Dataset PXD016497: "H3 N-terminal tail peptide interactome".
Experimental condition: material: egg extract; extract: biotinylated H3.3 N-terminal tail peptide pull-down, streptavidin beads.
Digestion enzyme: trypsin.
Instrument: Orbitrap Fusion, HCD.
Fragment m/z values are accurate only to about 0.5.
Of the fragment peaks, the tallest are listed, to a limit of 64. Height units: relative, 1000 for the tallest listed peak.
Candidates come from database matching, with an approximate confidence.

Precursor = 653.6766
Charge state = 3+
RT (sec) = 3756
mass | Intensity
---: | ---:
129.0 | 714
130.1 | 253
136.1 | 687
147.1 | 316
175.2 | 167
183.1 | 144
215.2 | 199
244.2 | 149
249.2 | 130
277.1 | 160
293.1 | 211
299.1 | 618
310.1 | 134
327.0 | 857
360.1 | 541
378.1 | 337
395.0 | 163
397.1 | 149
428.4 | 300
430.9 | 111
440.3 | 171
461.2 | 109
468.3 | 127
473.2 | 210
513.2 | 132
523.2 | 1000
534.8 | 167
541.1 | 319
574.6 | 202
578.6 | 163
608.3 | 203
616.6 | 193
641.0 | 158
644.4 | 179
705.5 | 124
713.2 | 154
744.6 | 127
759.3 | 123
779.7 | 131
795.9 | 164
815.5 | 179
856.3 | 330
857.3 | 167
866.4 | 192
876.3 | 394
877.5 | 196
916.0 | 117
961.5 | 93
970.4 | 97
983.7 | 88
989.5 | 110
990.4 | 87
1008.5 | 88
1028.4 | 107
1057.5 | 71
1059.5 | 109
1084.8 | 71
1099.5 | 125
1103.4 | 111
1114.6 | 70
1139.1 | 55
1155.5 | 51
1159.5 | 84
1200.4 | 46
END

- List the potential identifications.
  EQERVAYINPDLALEAK 0.98

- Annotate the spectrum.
  147.1 -> y1; 644.4 -> y6; 759.3 -> y7; 856.3 -> y8; 428.4 -> y8^2+; 970.4 -> y9; 916.0 -> y16^2+; 713.2 -> b6; 876.3 -> b7; 989.5 -> b8; 1103.4 -> b9; 1200.4 -> b10; 129.0 -> y1-H2O; 513.2 -> y5-H2O; 136.1 -> Y immonium; 857.3 -> y8 13C; 877.5 -> b7 13C; 990.4 -> b8 13C